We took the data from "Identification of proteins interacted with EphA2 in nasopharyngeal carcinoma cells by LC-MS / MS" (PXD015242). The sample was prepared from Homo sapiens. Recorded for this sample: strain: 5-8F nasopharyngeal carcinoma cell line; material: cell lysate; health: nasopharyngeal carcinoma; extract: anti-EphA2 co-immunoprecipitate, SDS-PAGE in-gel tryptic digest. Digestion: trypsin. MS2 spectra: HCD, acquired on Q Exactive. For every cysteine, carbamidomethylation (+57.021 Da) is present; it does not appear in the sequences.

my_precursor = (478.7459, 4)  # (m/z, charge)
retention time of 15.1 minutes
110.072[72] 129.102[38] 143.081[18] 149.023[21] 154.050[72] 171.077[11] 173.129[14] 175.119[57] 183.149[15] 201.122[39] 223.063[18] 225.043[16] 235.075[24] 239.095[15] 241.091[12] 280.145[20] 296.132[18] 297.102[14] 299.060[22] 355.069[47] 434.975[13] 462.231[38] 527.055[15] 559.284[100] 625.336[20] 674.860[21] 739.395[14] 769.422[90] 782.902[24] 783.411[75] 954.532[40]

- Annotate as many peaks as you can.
  y5	559.284
y7	769.422
imm H	110.072
y1	175.119
y9	954.532
b2	201.122
y4	462.231
y15++	782.902
int(SM[+15.9949])	235.075
y13++	674.860
y12++	625.336
y5++	280.145
y14++	739.395
a2	173.129

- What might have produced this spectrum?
  ISM[+15.9949]SEVASHGKPLPSAER, probability 0.99